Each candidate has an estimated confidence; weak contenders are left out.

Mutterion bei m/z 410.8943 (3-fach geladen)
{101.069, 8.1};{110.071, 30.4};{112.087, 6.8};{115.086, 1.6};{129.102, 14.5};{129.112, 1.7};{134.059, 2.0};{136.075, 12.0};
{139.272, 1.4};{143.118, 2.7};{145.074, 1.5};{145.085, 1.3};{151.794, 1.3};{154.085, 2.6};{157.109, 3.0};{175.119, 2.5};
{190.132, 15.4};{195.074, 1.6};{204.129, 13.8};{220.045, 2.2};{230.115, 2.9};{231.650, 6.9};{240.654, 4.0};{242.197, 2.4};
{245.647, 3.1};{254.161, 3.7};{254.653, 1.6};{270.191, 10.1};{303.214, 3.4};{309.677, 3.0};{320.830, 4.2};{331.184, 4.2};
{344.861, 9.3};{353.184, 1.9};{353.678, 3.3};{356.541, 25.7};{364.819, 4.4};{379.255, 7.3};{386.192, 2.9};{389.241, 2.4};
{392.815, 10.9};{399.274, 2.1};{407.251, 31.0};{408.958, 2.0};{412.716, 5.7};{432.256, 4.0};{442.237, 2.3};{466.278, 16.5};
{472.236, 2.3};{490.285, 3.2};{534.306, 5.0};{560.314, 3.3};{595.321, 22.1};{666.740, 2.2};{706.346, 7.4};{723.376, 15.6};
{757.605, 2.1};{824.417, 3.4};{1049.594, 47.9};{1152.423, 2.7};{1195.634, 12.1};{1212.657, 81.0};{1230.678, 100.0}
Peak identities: immonium Q (101.069), immonium H (110.071), immonium R-NH3 (112.087), a1 (129.112), immonium Y (136.075), b3 2+ (204.129), internal TQ (230.115), a2 (242.197), b4-H2O 2+ (245.647), b4 2+ (254.653), b2 (270.191), b5-H2O 2+ (309.677), y5-H2O 2+ (353.184), y5-NH3 2+ (353.678), a3 (379.255), b3-H2O (389.241), b3 (407.251), y6 2+ (412.716), y3 (466.278), y7-H2O 2+ (472.236), b4-H2O (490.285), y4 (595.321), y5-NH3 (706.346), y5 (723.376), y6 (824.417), b8 (1049.594)
Top hit: RIHTQEKRY (confidence 99%)
Elemental formula: C53H87N19O15
Mass error: -1.5 ppm
Matched intensity: 43%
Backbone bonds with an ion: 6 of 8
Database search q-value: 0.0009
Source protein: Zinc finger protein 302 (ZNF302, Q9NR11)
Residues: 384-392
Protein's organism: Homo sapiens
Residues the ladder does not order: R1-I2, K7-R8

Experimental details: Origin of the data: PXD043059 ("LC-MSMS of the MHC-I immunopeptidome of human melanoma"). The sample was prepared from Homo sapiens. The sample: extract: MHC class I immunoprecipitated peptides. The experiment did not involve protease digestion of the sample. Instrument for these spectra: orbitrap.